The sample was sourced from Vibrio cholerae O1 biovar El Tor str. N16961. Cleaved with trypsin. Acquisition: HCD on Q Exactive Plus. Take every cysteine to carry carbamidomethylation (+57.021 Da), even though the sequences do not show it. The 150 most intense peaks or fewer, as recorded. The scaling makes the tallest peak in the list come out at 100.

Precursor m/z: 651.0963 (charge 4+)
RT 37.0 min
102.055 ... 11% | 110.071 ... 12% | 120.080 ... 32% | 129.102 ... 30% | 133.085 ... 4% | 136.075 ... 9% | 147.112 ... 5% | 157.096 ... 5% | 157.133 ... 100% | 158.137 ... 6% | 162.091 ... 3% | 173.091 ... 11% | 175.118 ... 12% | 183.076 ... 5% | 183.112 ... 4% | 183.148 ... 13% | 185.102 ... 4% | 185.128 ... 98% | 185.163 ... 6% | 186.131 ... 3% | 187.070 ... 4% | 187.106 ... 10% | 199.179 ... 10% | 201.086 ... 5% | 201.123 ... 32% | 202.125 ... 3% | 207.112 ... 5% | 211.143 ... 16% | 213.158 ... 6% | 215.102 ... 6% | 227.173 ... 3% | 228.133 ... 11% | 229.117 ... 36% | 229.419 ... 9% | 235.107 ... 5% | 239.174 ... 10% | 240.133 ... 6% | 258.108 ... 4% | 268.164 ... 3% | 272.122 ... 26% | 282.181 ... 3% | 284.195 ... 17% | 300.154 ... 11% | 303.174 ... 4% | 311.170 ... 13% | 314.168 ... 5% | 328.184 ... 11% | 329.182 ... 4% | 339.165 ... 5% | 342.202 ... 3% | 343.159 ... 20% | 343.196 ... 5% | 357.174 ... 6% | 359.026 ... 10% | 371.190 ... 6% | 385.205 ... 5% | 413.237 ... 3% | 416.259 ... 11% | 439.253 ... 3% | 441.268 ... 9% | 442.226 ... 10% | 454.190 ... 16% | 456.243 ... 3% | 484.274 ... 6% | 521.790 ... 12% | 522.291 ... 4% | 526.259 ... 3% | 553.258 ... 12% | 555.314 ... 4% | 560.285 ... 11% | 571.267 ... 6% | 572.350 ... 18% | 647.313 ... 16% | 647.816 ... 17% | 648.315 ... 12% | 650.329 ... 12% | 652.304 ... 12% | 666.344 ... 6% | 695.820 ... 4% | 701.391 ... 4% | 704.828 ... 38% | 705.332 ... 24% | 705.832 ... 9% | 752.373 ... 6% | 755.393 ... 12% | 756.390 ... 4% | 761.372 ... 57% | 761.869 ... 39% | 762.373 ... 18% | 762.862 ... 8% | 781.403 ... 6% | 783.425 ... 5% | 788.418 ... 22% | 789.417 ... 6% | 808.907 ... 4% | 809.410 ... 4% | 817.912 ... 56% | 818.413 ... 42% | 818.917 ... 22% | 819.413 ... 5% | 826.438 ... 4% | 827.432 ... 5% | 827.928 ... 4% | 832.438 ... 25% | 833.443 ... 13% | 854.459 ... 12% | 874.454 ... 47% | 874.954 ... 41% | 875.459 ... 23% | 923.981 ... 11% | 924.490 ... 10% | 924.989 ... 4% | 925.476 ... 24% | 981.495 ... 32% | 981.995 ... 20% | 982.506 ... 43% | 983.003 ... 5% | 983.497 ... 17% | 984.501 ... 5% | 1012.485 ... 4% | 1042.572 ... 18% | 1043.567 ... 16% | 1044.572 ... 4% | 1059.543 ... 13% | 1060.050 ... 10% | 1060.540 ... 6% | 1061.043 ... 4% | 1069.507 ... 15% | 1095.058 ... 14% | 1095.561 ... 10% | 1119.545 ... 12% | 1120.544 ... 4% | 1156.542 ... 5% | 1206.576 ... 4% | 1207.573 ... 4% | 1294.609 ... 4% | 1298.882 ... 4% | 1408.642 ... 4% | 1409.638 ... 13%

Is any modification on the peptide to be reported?
The answer is no.

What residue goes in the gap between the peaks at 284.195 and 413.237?
Delta = 129.042; match: glutamate (E) (residue mass 129.043).

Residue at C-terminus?
Arginine (R)

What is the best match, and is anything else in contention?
{"ALVEAGVDVLLIDSSHGHSEGVLQR": "99%"}

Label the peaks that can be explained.
102.06 is imm. E | 110.07 is imm. H | 129.10 is int GV-CO | 157.10 is int GV | 157.13 is a2 | 158.14 is a2 13C | 173.09 is int EA-CO | 175.12 is y1 | 183.08 is int EA-H2O | 185.13 is b2 | 185.16 is int LV-CO | 186.13 is b2 13C | 187.07 is int EG | 187.11 is int VD-CO | 199.18 is int LL-CO | 201.09 is int EA | 201.12 is int VE-CO | 202.13 is int VE-CO 13C | 213.16 is int LV | 215.10 is int VD | 227.17 is int LL | 228.13 is int AGV | 229.12 is int VE | 258.11 is int EAG | 272.12 is int GVD | 284.20 is b3 | 300.15 is int VEA | 303.17 is y2 | 314.17 is int VDV | 328.18 is int DVL | 342.20 is int LVE | 343.16 is int AGVD | 357.17 is int VEAG | 371.19 is int GVDV | 413.24 is b4 | 416.26 is y3 | 441.27 is int DVLL | 484.27 is b5 | 555.31 is y5-NH3 | 560.29 is y10^2 | 572.35 is y5 | 647.31 is y12^2 | 647.82 is y12^2 13C | 648.32 is y12^2 13C2 | 695.82 is y13-H2O^2 | 701.39 is y6 | 704.83 is y13^2 | 705.33 is y13^2 13C | 705.83 is y13^2 13C2 | 752.37 is y14-H2O^2 | 755.39 is b8 | 756.39 is b8 13C | 761.37 is y14^2 | 761.87 is y14^2 13C | 762.37 is y14^2 13C2 | 788.42 is y7 | 789.42 is y7 13C | 808.91 is y15-H2O^2 | 809.41 is y15-H2O^2 13C | 817.91 is y15^2 | 818.41 is y15^2 13C | 818.92 is y15^2 13C2 | 819.41 is y15^2 13C3 | 854.46 is b9 | 874.45 is y16^2 | 874.95 is y16^2 13C | 875.46 is y16^2 13C2 | 923.98 is y17^2 | 924.49 is y17^2 13C | 924.99 is y17^2 13C2 | 925.48 is y8 | 981.50 is y18^2 | 982.00 is y18^2 13C | 982.51 is y9 | 1059.54 is y20^2 | 1060.05 is y20^2 13C | 1095.06 is y21^2 | 1095.56 is y21^2 13C | 1119.55 is y10 | 1120.54 is y10 13C | 1206.58 is y11 | 1207.57 is y11 13C | 1408.64 is y13

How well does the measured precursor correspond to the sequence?
Expected m/z 651.0962; deviation +0.1 ppm.

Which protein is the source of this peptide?
Inosine-5'-monophosphate dehydrogenase (guaB, Q9KTW3), residues 238 to 262.

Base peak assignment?
Assignment for m/z 157.133: a2, i.e. the first 2 residues (AL), charge 1+, minus CO.